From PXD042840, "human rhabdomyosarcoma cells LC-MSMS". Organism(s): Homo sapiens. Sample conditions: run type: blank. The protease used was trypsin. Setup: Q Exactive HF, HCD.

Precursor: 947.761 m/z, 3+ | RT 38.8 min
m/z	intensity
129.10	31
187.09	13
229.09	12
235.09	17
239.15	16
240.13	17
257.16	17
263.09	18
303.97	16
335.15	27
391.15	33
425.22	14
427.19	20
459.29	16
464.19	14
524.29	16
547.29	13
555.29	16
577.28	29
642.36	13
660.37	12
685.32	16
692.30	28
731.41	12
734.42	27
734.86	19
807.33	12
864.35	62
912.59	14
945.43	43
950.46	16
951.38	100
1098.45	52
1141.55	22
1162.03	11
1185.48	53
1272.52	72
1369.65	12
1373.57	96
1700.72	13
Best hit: MMQKPGSNAPVGGNVTSSFSGDDLEC(cam)R
Posterior probability: 0.99
Other candidates: none close
Modified residues: carbamidomethylation on C26; Elemental formula: C115H185N35O43S3; Monoisotopic mass: 2840.2528 Da; Matched intensity: 78%; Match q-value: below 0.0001; Neutral mass: 2840.261 Da; Residues the ladder does not order: P5-A9, P10-V11, G12-N14, C26-R27
Identified fragments: y2 +C(cam)R = 335.15, y3 +E = 464.19, y4 +L = 577.28, y5 +D = 692.30, y6 +D = 807.33, y7 +G = 864.35, y8 +S = 951.38, y9 +F = 1098.45, y10 +S = 1185.48, y11 +S = 1272.52, y12 +T = 1373.57, y16 = 1700.72, y23^2 = 1162.03, b2 +MM = 263.09, b3 +Q = 391.15, b9 = 945.43, b11 +PV = 1141.55, b14 +GGN = 1369.65, b14^2 = 685.32, b15^2 +V = 734.86, a2 = 235.09, GGN internal = 229.09, QK internal = 257.16, PVGGN internal = 425.22, PGSNA internal = 427.19, PVGGNV internal = 524.29